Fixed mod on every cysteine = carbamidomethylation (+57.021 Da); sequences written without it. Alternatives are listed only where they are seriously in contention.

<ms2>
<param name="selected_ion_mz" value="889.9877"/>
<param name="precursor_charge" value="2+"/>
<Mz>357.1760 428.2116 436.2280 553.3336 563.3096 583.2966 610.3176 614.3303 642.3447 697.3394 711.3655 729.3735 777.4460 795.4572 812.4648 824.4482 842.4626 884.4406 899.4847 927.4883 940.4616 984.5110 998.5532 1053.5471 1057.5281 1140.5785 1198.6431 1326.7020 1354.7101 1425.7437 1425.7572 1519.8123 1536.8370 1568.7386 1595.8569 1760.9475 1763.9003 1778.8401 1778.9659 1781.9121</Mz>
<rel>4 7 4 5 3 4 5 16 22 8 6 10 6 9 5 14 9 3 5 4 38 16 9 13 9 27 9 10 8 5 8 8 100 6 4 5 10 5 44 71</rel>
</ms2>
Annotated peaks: 614.3303 (y4); 812.4648 (y6); 927.4883 (y7); 984.5110 (y8); 1198.6431 (y9); 1326.7020 (y10); 1536.8370 (y12); 795.4572 (b6); 1519.8123 (y12-NH3); 777.4460 (b6-H2O); 1778.9659 (precursor); 553.3336 (internal PLQK[hydroxyisobutyryl])
Shortlist:
1. ELPLQK[hydroxyisobutyryl]GDVVYIYR	probable, 90%
Monoisotopic mass: 1777.9614 Da
Precursor error: -0.3 ppm
Protein match: Sorbin and SH3 domain-containing protein 1 (Sorbs1, Q62417)
Protein positions: 1067-1080
Order not fixed by the main ion series: E1-L2, P3-L4, Y11-R14

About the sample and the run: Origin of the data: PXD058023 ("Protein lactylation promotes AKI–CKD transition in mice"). Organism(s): Mus musculus. Conditions of this sample: material: kidney. The protease used was trypsin. Spectrometer: timsTOF Pro. The peak lists were processed by MaxQuant, which moves fragments of known charge to their 1+ m/z.